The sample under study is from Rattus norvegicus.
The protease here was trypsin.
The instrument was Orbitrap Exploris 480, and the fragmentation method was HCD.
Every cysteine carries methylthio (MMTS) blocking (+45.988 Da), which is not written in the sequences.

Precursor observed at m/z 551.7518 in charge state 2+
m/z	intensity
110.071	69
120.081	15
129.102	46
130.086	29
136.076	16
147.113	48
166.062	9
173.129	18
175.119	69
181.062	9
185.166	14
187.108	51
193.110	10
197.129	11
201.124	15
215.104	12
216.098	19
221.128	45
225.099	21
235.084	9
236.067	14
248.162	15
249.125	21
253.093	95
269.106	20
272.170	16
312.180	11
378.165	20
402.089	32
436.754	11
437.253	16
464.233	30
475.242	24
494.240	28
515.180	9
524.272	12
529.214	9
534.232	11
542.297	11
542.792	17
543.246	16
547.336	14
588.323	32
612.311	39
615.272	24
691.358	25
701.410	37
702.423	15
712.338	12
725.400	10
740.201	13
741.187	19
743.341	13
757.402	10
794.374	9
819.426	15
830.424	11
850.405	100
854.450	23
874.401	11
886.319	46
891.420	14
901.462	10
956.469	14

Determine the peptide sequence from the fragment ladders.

The precursor ion (m/z 551.7518, charge 2+) has a neutral mass of 1101.489 Da.

y ladder, starting at 19.018 for water plus a proton, read from the C-terminus:
y1 175.119: +156.101 = R
y2 312.180: +137.061 = H
y3 475.242: +163.062 = Y
y4 588.323: +113.081 = L/I
y5 701.410: +113.087 = L/I
y6 850.405: +148.995 = C(+45.99)
From the last y ion up to MH+: 252.09 = a gap that may be D + H (this step gives no order)

From the N-terminus, the b series, with one proton (1.007) as its origin:
b2 253.093: +252.086 = a gap that may be D + H (this step gives no order)
b3 402.089: +148.996 = C(+45.99)
b4 515.180: +113.091 = L/I

Combined: <gap 252.086>CLLYHR. These steps give only the mass of each gap. L stands for leucine or isoleucine, which have the same mass.

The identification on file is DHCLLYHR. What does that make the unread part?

252.086: DH, 252.086 by calculation
Whole peptide: calculated 1101.485 Da, measured 1101.489.

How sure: near certain, 99%
Peak identities: 850.405 y6, 253.093 b2, 110.071 imm. H, 175.119 y1, 701.410 y5, 588.323 y4, 402.089 b3, 494.240 y7++, 475.242 y3, 225.099 a2, 136.076 imm. Y, 312.180 y2, 515.180 b4, 235.084 b2-H2O